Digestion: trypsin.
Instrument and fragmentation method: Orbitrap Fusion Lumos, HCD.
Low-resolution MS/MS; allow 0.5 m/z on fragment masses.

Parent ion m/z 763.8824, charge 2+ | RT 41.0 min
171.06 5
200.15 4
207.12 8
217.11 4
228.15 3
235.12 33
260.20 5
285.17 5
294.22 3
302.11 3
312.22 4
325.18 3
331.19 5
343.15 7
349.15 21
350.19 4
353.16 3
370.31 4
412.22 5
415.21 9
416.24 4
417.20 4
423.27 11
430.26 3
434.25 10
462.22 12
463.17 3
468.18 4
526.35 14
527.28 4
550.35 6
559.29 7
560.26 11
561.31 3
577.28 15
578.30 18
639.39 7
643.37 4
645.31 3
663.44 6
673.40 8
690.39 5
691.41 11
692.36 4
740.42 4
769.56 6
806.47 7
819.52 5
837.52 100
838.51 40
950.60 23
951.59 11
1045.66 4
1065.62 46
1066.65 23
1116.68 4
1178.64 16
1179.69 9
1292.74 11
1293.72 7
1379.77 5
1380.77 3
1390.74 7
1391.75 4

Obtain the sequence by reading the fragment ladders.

Precursor at m/z 763.8824 and 2+, hence neutral mass 1525.750 Da.

y ladder, read from the C-terminal end, beginning with water plus a proton (19.018):
y2 260.20: +241.18 = a gap that may be K/Q + L/I (this step gives no order)
y3 423.27: +163.07 = Y
y4 526.35: +103.08 = C
y5 639.39: +113.04 = L/I
y6 740.42: +101.03 = T
y7 837.52: +97.10 = P
y8 950.60: +113.08 = L/I
y9 1065.62: +115.02 = D
y10 1178.64: +113.02 = L/I
y11 1292.74: +114.10 = N
y12 1379.77: +87.03 = S
What is left from the last y ion to MH+: 146.99 = perhaps F, or M(+15.99)

b series from the N-terminal end, starting value H+ (1.007):
b2 235.12: +234.11 = a gap that may be A + Y, or F + S, or H + P, or M(+15.99) + S (this step gives no order)
b3 349.15: +114.03 = N
b4 462.22: +113.07 = L/I
b5 577.28: +115.06 = D
b6 690.39: +113.11 = L/I

These singly charged ions give only part of the sequence: [146.99]SNLDLPTLCY[241.18]. Each L may be isoleucine.

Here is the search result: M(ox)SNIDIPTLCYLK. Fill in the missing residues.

The gap of 146.99 is M(ox), calculated 147.035.
The gap of 241.18 is LK, calculated 241.179.
Its calculated mass is 1525.752 Da, and the precursor gives 1525.750.

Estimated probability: 99%
Explained peaks: 207.12 (a2) | 217.11 (b2-H2O) | 235.12 (b2) | 260.20 (y2) | 331.19 (b3-H2O) | 349.15 (b3) | 350.19 (b3 13C) | 423.27 (y3) | 434.25 (a4) | 462.22 (b4) | 463.17 (b4 13C) | 526.35 (y4) | 527.28 (y4 13C) | 559.29 (b5-H2O) | 560.26 (b5-NH3) | 561.31 (b5-NH3 13C) | 577.28 (b5) | 639.39 (y5) | 673.40 (b6-NH3) | 690.39 (b6) | 740.42 (y6) | 819.52 (y7-H2O) | 837.52 (y7) | 838.51 (y7 13C) | 950.60 (y8) | 951.59 (y8 13C) | 1065.62 (y9) | 1066.65 (y9 13C) | 1178.64 (y10) | 1179.69 (y10 13C) | 1292.74 (y11) | 1293.72 (y11 13C) | 1379.77 (y12)